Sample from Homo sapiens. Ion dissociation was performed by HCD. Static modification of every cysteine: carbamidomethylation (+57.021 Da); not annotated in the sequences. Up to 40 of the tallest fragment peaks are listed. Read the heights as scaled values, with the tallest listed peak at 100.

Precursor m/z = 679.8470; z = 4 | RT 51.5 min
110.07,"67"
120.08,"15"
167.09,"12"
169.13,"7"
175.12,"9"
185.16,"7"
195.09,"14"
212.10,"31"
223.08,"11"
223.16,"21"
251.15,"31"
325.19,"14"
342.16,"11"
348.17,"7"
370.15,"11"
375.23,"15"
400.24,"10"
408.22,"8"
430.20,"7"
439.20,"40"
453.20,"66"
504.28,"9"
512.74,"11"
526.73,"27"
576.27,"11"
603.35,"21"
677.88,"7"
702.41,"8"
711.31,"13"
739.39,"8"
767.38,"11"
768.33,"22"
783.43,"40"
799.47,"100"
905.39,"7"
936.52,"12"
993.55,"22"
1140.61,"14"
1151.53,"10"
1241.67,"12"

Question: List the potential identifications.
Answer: HLDVMDGHFVPNITFGHPVVESLR, 99%

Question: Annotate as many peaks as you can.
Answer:
m/z 110.07: Imm-H
m/z 120.08: Imm-F
m/z 167.09: int GH-CO
m/z 175.12: y1
m/z 195.09: int GH
m/z 212.10: int PN
m/z 223.16: a2
m/z 251.15: b2
m/z 325.19: int PNI
m/z 342.16: int GHF
m/z 348.17: b3-H2O
m/z 375.23: y3
m/z 400.24: y7^2
m/z 453.20: b8^2
m/z 504.28: y4
m/z 526.73: b9^2
m/z 576.27: b10^2
m/z 603.35: y5
m/z 677.88: y12^2
m/z 702.41: y6
m/z 711.31: b6
m/z 768.33: b7
m/z 783.43: y14^2
m/z 799.47: y7
m/z 905.39: b8
m/z 936.52: y8
m/z 993.55: y9
m/z 1140.61: y10
m/z 1151.53: b10
m/z 1241.67: y11

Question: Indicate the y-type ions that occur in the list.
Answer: y1, y3, y4, y5, y6, y7, y8, y9, y10, y11, y12 and y14.